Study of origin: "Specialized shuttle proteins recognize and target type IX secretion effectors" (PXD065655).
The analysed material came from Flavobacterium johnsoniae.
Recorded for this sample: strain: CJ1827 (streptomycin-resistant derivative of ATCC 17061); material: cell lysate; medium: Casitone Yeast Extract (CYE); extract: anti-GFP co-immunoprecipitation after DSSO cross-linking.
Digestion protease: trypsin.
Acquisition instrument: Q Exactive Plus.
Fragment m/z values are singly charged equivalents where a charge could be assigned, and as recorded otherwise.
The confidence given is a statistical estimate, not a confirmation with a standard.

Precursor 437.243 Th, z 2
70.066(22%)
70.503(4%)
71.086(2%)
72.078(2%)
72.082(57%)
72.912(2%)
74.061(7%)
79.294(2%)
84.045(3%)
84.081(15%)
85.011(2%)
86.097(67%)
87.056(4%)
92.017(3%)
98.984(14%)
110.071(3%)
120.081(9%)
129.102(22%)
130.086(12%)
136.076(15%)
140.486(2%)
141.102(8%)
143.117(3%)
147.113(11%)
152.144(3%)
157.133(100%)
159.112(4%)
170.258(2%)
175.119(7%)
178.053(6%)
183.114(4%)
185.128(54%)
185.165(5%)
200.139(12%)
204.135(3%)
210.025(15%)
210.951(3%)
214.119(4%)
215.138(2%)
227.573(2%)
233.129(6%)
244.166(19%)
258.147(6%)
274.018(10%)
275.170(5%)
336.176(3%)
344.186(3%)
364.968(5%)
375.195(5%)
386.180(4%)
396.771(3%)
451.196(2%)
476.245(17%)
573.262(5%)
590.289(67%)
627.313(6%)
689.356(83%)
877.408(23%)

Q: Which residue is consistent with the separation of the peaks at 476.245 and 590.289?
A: The residue matching the gap of 114.044 is asparagine (N), residue mass 114.043.

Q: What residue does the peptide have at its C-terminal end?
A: Arginine (R)

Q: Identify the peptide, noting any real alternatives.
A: ALVNTAER, high

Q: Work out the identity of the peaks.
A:
157.133  a2+
689.356  y6+
590.289  y5+
86.097  Imm-L/I
72.082  Imm-V
185.128  b2+
476.245  y4+
74.061  Imm-T
175.119  y1+
573.262  y5-NH3+
375.195  y3+
214.119  internal-VN
87.056  Imm-N
84.045  Imm-E-H2O
336.176  y6-H2O++

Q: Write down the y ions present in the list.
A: y1, y3, y4, y5 and y6.